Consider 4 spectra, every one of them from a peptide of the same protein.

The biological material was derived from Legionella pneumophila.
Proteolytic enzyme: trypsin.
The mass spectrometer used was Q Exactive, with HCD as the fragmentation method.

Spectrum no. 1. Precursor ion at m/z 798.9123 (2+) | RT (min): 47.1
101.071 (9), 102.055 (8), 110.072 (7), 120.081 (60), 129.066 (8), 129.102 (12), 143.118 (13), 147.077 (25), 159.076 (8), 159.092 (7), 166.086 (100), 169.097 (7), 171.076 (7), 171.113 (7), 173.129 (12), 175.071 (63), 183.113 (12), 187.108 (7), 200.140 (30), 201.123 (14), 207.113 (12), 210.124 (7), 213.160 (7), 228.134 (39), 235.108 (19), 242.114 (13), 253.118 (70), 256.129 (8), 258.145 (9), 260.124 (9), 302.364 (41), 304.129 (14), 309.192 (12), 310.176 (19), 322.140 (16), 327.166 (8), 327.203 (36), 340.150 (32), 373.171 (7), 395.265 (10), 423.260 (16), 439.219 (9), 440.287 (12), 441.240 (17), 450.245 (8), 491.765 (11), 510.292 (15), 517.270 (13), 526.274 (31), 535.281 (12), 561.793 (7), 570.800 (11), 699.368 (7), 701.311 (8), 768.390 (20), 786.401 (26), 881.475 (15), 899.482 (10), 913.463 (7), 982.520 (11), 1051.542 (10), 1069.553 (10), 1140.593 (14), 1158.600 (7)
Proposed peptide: QVVLSGDSITSAVSSF
Certainty: near certain, 99%
Lower-ranked matches: none
Assigned peaks:
* 166.09 = y_1
* 253.12 = y_2
* 340.15 = y_3
* 439.22 = y_4
* 228.13 = b_2
* 327.20 = b_3
* 440.29 = b_4
* 699.37 = b_7
* 786.40 = b_8
* 899.48 = b_9
* 1158.60 = b_12
* 235.11 = y_2-H2O
* 322.14 = y_3-H2O
* 210.12 = b_2-H2O
* 309.19 = b_3-H2O
* 310.18 = b_3-NH3
* 423.26 = b_4-NH3
* 510.29 = b_5-NH3
* 768.39 = b_8-H2O
* 881.48 = b_9-H2O
* 982.52 = b_10-H2O
* 1069.55 = b_11-H2O
* 1140.59 = b_12-H2O
* 101.07 = a_1
* 200.14 = a_2
* 143.12 = int(AV-CO)
* 147.08 = int(SS-CO)
* 159.08 = int(SA)
* 169.10 = int(VS-H2O)
* 171.11 = int(AV)
* 173.13 = int(LS-CO)
* 175.07 = int(SS)
* 183.11 = int(LS-H2O)
* 187.11 = int(VS)
* 201.12 = int(LS)
* 213.16 = int(VL)
* 242.11 = int(TSA-H2O)
* 258.15 = int(LSG)
* 260.12 = int(TSA)
* 373.17 = int(LSGD)
* 120.08 = imm. F

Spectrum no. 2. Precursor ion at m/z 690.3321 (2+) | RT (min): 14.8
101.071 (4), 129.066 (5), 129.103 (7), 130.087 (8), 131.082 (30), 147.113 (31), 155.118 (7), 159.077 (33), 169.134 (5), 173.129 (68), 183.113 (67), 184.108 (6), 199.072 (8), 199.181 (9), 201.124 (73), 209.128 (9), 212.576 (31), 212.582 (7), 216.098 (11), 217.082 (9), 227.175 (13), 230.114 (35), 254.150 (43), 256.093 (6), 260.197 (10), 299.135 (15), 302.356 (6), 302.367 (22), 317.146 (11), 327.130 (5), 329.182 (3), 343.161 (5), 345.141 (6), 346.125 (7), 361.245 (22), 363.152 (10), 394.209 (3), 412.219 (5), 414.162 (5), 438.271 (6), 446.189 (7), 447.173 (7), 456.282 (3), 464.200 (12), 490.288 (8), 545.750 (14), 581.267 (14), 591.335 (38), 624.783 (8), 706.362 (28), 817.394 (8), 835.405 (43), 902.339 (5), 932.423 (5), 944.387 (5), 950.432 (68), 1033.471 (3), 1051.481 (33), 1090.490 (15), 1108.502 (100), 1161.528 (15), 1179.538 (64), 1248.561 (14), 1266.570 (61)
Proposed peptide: ISAGTDEDTETIK
Certainty: near certain, 99%
Lower-ranked matches: none
Assigned peaks:
* 147.11 = y_1
* 260.20 = y_2
* 361.25 = y_3
* 490.29 = y_4
* 591.34 = y_5
* 706.36 = y_6
* 835.41 = y_7
* 950.43 = y_8
* 1051.48 = y_9
* 1108.50 = y_10
* 1179.54 = y_11
* 1266.57 = y_12
* 201.12 = b_2
* 329.18 = b_4
* 129.10 = y_1-H2O
* 130.09 = y_1-NH3
* 817.39 = y_7-H2O
* 932.42 = y_8-H2O
* 1033.47 = y_9-H2O
* 1090.49 = y_10-H2O
* 545.75 = y_10-H2O++
* 1161.53 = y_11-H2O
* 581.27 = y_11-H2O++
* 1248.56 = y_12-H2O
* 624.78 = y_12-H2O++
* 183.11 = b_2-H2O
* 254.15 = b_3-H2O
* 412.22 = b_5-H2O
* 173.13 = a_2
* 101.07 = int(AG-CO)
* 129.07 = int(AG)
* 131.08 = int(SA-CO)
* 159.08 = int(SA)
* 199.07 = int(TD-H2O)
* 216.10 = int(SAG)
* 217.08 = int(TD)
* 230.11 = int(AGT)
* 317.15 = int(SAGT)
* 345.14 = int(AGTD)
* 346.13 = int(TDE)
* 447.17 = int(DTET)

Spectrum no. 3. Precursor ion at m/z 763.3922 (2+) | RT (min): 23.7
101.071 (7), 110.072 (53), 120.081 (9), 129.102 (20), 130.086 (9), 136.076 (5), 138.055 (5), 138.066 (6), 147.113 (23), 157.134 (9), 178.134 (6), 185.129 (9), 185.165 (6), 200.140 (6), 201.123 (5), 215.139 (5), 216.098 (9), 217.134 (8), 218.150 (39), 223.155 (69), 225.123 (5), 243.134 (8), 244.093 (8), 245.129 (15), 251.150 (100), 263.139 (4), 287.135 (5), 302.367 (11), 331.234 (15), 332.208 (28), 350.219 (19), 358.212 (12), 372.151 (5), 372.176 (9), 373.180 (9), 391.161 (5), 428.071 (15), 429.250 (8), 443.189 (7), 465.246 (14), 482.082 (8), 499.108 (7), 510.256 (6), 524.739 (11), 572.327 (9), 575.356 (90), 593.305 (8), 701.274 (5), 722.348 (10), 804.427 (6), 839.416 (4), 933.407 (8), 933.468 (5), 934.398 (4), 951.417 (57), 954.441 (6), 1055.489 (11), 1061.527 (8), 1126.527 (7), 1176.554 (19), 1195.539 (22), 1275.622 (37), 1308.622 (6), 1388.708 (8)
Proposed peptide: HLVDQENDPFIAK
Certainty: very likely, 90%
Lower-ranked matches: none
Assigned peaks:
* 147.11 = y_1
* 218.15 = y_2
* 331.23 = y_3
* 575.36 = y_5
* 804.43 = y_7
* 933.47 = y_8
* 1061.53 = y_9
* 1176.55 = y_10
* 1275.62 = y_11
* 1388.71 = y_12
* 251.15 = b_2
* 350.22 = b_3
* 465.25 = b_4
* 593.31 = b_5
* 722.35 = b_6
* 951.42 = b_8
* 524.74 = b_9++
* 1195.54 = b_10
* 1308.62 = b_11
* 129.10 = y_1-H2O
* 130.09 = y_1-NH3
* 200.14 = y_2-H2O
* 201.12 = y_2-NH3
* 332.21 = b_3-H2O
* 933.41 = b_8-H2O
* 934.40 = b_8-NH3
* 223.16 = a_2
* 157.13 = int(IA-CO)
* 185.13 = int(IA)
* 216.10 = int(DQ-CO)
* 217.13 = int(PF-CO)
* 244.09 = int(DQ)
* 245.13 = int(PF)
* 358.21 = int(PFI)
* 372.15 = int(QEN)
* 429.25 = int(PFIA)
* 101.07 = imm. Q
* 110.07 = imm. H
* 120.08 = imm. F

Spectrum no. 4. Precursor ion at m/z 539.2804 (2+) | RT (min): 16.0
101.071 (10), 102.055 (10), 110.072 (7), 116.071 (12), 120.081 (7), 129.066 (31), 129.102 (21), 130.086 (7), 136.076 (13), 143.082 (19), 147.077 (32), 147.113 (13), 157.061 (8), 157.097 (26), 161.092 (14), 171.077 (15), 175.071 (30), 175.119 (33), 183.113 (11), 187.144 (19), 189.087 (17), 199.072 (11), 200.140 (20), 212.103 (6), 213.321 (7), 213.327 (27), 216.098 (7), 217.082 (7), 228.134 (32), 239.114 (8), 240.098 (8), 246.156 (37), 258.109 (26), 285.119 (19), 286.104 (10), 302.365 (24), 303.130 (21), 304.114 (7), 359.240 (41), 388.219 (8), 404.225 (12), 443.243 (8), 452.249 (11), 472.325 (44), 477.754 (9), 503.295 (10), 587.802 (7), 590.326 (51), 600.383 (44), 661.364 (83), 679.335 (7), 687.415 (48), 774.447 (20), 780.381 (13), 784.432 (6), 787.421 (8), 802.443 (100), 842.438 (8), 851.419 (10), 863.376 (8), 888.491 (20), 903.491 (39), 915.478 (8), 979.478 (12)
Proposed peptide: SSTDSQLLAR
Certainty: near certain, 99%
Lower-ranked matches: none
Assigned peaks:
* 175.12 = y_1
* 246.16 = y_2
* 359.24 = y_3
* 472.33 = y_4
* 600.38 = y_5
* 687.42 = y_6
* 802.44 = y_7
* 903.49 = y_8
* 452.25 = y_8++
* 175.07 = b_2
* 784.43 = y_7-H2O
* 443.24 = y_8-H2O++
* 157.06 = b_2-H2O
* 258.11 = b_3-H2O
* 147.08 = a_2
* 161.09 = int(ST-CO)
* 171.08 = int(ST-H2O)
* 189.09 = int(ST)
* 199.07 = int(TD-H2O)
* 216.10 = int(SQ)
* 217.08 = int(TD)
* 286.10 = int(STD-H2O)
* 304.11 = int(STD)
* 101.07 = imm. Q

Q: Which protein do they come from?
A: Protein translocase subunit SecD (secD, A0A128WSD9).

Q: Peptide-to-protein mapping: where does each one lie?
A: ISAGTDEDTETIK (37-49), SSTDSQLLAR (78-87), HLVDQENDPFIAK (282-294), QVVLSGDSITSAVSSF (318-333).

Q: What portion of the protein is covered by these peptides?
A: Sequence coverage: 52/618 residues, 8%.